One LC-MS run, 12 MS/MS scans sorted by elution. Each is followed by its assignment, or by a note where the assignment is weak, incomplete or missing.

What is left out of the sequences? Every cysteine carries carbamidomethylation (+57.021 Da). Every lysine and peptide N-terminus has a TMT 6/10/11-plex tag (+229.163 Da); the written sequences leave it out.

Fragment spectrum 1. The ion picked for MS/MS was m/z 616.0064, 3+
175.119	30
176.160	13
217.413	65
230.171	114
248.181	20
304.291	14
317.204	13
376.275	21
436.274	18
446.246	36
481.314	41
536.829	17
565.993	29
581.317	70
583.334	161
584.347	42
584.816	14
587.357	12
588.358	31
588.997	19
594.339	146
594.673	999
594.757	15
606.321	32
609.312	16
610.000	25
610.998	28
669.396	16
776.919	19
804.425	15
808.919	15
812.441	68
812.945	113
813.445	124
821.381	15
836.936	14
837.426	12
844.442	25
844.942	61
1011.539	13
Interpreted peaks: 594.67 precursor-64(3+) | 230.17 whole tag | 581.32 a3 | 481.31 y5(2+) | 446.25 b2 | 610.00 precursor-18(3+) | 376.28 y1 | 536.83 y6-18(2+) | 609.31 b3 | 317.20 b1
Proposed sequence: SEYM(+15.99)EGGNKK
Probability: 65%
Lower-ranked matches: none

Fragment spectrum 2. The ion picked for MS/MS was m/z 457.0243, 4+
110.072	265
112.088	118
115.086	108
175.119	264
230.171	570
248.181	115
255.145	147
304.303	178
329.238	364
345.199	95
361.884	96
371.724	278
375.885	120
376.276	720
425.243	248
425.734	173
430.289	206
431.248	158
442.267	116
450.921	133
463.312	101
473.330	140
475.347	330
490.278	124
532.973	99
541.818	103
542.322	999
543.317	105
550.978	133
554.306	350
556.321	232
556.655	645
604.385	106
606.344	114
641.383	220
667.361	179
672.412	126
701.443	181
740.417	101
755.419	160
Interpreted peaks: 542.32 y7(2+) | 376.28 y1 | 230.17 whole tag | 329.24 b1 | 554.31 b7-17(2+) | 475.35 y2 | 371.72 b4(2+) | 430.29 a2 | 701.44 y4 | 667.36 b9-17(2+) | 450.92 b9(3+) | 112.09 imm. R-17 | 604.39 y3 | 740.42 y10-17(2+) | 361.88 y7(3+)
Proposed sequence: VEQRPERPEVK
Probability: 85%
Lower-ranked matches: none
Modifications: only the fixed ones | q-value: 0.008 | Organism: Rattus norvegicus | Residues whose order the peaks leave open: E2-R4, P5-R7

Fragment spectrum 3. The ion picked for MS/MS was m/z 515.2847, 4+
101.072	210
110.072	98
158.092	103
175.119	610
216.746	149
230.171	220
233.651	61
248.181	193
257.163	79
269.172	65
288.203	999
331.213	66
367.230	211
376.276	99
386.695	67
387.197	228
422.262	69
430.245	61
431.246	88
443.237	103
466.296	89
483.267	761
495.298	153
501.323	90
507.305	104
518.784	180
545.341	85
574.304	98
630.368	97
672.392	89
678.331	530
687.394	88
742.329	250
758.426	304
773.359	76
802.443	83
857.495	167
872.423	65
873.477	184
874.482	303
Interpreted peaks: no assignments
Proposed sequence: unassigned

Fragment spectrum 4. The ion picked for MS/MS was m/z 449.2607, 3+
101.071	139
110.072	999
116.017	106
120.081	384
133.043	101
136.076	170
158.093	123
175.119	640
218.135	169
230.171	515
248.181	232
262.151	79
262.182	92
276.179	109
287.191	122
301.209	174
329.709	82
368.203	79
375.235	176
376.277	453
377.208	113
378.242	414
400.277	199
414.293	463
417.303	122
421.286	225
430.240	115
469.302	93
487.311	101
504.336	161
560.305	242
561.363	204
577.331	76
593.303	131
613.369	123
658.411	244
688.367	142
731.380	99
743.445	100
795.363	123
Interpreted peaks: 230.17 whole tag | 376.28 y1 | 658.41 y4 | 560.31 b3 | 561.36 y3 | 400.28 b2 | 504.34 y2 | 688.37 b4 | 101.07 imm. Q | 287.19 b1 | 487.31 y2-17 | 133.04 imm. C(cam) | 329.71 y4(2+)
Proposed sequence: GLCQPGQK
Probability: 98%
Lower-ranked matches: none
Modifications: only the fixed ones | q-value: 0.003 | Organism: Rattus norvegicus | Residues whose order the peaks leave open: none

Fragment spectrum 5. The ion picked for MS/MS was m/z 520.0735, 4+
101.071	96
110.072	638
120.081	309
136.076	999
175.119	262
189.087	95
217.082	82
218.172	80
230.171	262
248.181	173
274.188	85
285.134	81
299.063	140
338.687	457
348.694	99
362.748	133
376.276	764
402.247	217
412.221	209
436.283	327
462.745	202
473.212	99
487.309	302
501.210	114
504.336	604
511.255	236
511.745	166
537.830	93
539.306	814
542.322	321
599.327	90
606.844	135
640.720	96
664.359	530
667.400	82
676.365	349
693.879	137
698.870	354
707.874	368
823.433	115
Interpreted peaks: no assignments
Proposed sequence: no confident match

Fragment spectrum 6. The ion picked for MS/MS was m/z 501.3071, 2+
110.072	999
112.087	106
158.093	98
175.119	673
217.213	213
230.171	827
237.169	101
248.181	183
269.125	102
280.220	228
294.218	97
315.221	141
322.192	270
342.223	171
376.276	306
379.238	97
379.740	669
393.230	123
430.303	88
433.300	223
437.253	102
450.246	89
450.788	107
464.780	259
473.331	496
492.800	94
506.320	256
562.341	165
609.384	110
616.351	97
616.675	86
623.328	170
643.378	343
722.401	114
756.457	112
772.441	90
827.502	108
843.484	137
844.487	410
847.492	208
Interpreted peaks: 230.17 whole tag | 175.12 y1 | 756.46 b5 | 827.50 b6 | 112.09 imm. R-17 | 158.09 y1-17 | 492.80 precursor-17(2+)
Proposed sequence: IGAREAR
Probability: 30%
Lower-ranked matches: none

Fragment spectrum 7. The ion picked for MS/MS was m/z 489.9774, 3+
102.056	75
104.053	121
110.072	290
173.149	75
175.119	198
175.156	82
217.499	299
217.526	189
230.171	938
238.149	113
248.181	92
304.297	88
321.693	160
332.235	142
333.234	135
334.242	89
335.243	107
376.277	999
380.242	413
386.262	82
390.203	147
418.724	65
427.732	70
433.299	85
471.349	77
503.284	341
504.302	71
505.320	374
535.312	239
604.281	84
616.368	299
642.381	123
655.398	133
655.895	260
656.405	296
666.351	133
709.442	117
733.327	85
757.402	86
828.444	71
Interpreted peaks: 376.28 y1 | 230.17 whole tag | 380.24 b3(2+) | 709.44 y4 | 433.30 y2
Proposed sequence: KGDYLGK
Probability: 30%
Lower-ranked matches: none

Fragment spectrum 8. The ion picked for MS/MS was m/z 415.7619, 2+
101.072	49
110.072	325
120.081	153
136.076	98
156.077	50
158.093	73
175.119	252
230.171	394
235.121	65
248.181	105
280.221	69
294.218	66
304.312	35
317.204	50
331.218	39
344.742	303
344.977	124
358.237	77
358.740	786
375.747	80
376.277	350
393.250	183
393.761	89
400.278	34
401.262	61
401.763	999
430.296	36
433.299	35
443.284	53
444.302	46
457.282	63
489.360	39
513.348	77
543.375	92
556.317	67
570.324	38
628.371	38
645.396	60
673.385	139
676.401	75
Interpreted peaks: no assignments
Proposed sequence: no reliable match

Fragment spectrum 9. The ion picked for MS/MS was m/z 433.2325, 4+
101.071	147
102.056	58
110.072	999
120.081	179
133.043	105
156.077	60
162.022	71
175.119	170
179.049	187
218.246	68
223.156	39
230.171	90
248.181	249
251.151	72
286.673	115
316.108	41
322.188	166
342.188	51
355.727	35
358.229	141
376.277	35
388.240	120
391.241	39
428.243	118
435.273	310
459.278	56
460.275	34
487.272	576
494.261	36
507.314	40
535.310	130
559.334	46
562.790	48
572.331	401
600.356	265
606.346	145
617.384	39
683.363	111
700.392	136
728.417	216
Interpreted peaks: 487.27 b2 | 175.12 y1 | 101.07 imm. Q | 388.24 y3 | 230.17 whole tag | 102.06 imm. E | 459.28 y4
Proposed sequence: EQEAAAELEAARGR
Probability: 35%
Lower-ranked matches: none
Looks chimeric with: QEIQHLFR (3+, m/z 433.92): 322.19 y2 | 435.27 y3 | 572.33 y4 | 600.36 b3 | 700.39 y5 | 728.42 b4

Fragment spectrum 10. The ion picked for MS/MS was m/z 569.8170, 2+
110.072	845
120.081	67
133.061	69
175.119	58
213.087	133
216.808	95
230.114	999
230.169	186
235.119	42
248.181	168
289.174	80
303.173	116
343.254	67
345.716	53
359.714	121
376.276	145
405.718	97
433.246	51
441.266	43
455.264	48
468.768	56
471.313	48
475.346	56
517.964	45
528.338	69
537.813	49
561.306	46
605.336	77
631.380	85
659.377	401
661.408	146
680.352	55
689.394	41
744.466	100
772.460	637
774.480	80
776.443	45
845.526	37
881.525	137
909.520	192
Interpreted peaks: 230.17 whole tag | 343.25 b1 | 120.08 imm. F | 175.12 y1 | 471.31 b2 | 561.31 precursor-17(2+)
Proposed sequence: LQSMFQR
Probability: 75%
Lower-ranked matches: none

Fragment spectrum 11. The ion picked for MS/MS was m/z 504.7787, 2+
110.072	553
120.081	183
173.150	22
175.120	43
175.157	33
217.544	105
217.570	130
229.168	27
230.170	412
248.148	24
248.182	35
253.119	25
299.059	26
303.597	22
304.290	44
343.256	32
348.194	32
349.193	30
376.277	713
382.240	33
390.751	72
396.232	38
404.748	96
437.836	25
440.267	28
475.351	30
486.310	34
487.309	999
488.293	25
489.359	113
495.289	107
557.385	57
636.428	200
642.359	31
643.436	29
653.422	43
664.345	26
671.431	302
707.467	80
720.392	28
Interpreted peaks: no assignments
Proposed sequence: unassigned

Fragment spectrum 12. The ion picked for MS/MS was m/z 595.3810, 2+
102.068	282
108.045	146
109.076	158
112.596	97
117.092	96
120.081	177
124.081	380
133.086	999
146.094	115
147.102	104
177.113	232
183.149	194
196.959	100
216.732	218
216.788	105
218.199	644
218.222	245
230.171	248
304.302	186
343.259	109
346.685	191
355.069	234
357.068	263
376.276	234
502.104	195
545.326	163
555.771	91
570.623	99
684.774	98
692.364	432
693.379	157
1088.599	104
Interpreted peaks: no assignments
Proposed sequence: unknown

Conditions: Source organism: Rattus norvegicus. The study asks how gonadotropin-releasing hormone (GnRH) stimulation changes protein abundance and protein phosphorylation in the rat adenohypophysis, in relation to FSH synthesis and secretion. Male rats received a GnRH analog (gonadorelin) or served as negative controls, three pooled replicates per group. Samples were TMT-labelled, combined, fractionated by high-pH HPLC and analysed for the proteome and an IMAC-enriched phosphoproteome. Sample details: material: adenohypophysis; multiplexed conditions: negative control and GnRH (gonadorelin) treated. Proteins were digested with trypsin. Note that the data were acquired on Q Exactive HF with HCD fragmentation.